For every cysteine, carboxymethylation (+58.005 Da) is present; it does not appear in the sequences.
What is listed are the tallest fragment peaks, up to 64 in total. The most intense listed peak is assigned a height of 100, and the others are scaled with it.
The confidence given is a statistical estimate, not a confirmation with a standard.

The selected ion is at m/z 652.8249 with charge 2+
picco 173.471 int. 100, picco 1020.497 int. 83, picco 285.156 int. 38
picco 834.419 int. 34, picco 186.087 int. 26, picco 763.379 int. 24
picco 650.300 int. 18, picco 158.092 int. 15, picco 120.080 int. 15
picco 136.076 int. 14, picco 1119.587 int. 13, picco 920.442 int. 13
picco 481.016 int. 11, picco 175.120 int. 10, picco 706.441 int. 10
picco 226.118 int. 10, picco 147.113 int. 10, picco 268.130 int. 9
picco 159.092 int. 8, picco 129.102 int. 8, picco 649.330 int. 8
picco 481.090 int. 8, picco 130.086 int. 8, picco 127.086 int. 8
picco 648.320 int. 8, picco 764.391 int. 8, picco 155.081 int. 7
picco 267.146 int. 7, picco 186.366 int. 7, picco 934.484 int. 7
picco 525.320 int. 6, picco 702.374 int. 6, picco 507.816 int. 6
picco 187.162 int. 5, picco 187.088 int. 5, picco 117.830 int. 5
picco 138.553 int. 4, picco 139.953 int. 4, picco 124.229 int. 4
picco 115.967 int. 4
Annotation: 175.120 is y1 | 650.300 is y5 | 763.379 is y6 | 834.419 is y7 | 1020.497 is y8 | 186.087 is b2 | 285.156 is b3 | 267.146 is b3-H2O | 268.130 is b3-NH3 | 158.092 is a2 | 159.092 is immonium W
Peptide: NAVWALSNLCR, probability 99%
Modifications: only the fixed ones; Theoretical neutral mass: 1303.6343 Da; Precursor error: +0.7 ppm; Bond coverage: 6 of 10; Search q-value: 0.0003

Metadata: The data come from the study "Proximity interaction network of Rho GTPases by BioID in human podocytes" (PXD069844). The sample analysed here came from Homo sapiens. Recorded for this sample: material: immortalized podocytes, streptavidin pulldown. The proteins underwent trypsin digestion. Analysis was carried out on Orbitrap Fusion.